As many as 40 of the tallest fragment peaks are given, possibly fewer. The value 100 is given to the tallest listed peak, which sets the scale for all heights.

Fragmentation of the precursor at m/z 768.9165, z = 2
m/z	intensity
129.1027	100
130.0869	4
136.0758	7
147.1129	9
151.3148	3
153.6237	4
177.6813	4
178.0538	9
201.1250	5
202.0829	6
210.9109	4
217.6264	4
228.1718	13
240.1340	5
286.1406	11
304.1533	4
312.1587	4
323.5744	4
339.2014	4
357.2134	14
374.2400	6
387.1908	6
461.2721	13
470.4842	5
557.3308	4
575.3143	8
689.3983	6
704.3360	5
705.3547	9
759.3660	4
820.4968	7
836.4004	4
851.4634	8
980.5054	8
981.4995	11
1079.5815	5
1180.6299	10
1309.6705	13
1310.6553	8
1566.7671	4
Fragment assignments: 129.1027 (y(1)-18); 357.2134 (b(3)); 461.2721 (y(4)); 1309.6705 (y(11)); 228.1718 (b(2)); 1180.6299 (y(10)); 147.1129 (y(1)); 980.5054 (y(8)); 575.3143 (y(5)); 851.4634 (y(7)); 136.0758 (imm Y); 374.2400 (y(3)); 1079.5815 (y(9)); 130.0869 (y(1)-17); 339.2014 (b(3)-18); 557.3308 (b(5))
Putative peptide: VKETVEYINSNIK
Probability: 99%
Modified residues: none
Elemental formula: C68H113N17O23
Backbone bonds with an ion: 9 of 12
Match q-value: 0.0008
Precursor neutral mass: 1535.818 Da

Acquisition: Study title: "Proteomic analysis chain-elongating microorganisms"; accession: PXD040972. Sample details: organism: Clostridium kluyveri-dominated enrichment culture; material: cell pellet; medium: mineral medium. Proteins were digested with trypsin. Fragment spectra were generated by HCD and measured on Q Exactive.